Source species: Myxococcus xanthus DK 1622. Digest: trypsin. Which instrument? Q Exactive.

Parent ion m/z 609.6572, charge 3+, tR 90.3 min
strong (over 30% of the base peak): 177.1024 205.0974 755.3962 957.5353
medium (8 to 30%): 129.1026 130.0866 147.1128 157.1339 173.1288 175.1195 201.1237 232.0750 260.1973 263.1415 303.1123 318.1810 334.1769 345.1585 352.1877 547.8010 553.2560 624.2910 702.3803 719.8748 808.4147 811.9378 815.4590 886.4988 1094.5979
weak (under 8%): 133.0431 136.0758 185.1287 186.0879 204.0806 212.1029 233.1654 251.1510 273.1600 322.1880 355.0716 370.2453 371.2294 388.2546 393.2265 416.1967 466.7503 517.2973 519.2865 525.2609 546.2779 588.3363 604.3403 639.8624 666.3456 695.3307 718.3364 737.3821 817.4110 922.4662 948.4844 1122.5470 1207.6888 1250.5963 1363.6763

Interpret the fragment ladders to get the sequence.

The precursor has m/z 609.6572 and charge 3+, which gives a neutral mass of 1825.950 Da.

Take water plus a proton (19.018) as the start and read the y series from the C-terminus:
y1 147.1128: +128.0950 = K
y2 260.1973: +113.0845 = L/I
y3 388.2546: +128.0573 = Q
y4 517.2973: +129.0427 = E
y5 588.3363: +71.0390 = A
y6 702.3803: +114.0440 = N
y7 815.4590: +113.0787 = L/I
y8 886.4988: +71.0398 = A
y9 957.5353: +71.0365 = A
y10 1094.5979: +137.0626 = H
y11 1207.6888: +113.0909 = L/I
The gap from the last y ion to the whole peptide (MH+) is 619.27, which corresponds to a gap that this step does not resolve

b ladder, starting at 1.007 for a proton, read from the N-terminus:
b2 205.0974: +204.0901 = tentatively F + G, order unknown
b3 318.1810: +113.0836 = L/I

Given the precursor mass, the b ion at 318.1810 and the y ion at 1207.6888 break bonds that are 302.09 apart: a gap that this step does not resolve

Sequence with mass gaps: (204.0901 Da)L(302.09 Da)LHAALNAEQLK. Read L as L or I.

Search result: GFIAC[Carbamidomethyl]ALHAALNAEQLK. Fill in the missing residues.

GF weighs 204.090, for the gap of 204.0901.
AC[Carbamidomethyl]A weighs 302.105, for the gap of 302.09.
The peptide's calculated mass is 1825.951 Da.

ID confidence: firm
Fragment ions: y1-H2O (129.1026) | y1-NH3 (130.0866) | Imm-C(cam) (133.0431) | y1 (147.1128) | IA-CO internal (157.1339) | a2 (177.1024) | IA internal (185.1287) | NA internal (186.0879) | AC[Carbamidomethyl]-CO internal (204.0806) | b2 (205.0974) | AC[Carbamidomethyl] internal (232.0750) | LH internal (251.1510) | y2 (260.1973) | AC[Carbamidomethyl]A internal (303.1123) | b3 (318.1810) | ALH internal (322.1880) | IAC[Carbamidomethyl] internal (345.1585) | y3-H2O (370.2453) | y3-NH3 (371.2294) | y3 (388.2546) | ALHA internal (393.2265) | IAC[Carbamidomethyl]A internal (416.1967) | y4 (517.2973) | y10 2+ (547.8010) | y5 (588.3363) | y11 2+ (604.3403) | y12 2+ (639.8624) | y6 (702.3803) | y13 2+ (719.8748) | y14 2+ (755.3962) | y15 2+ (811.9378) | y7 (815.4590) | y8 (886.4988) | y9 (957.5353) | y10 (1094.5979) | y11 (1207.6888)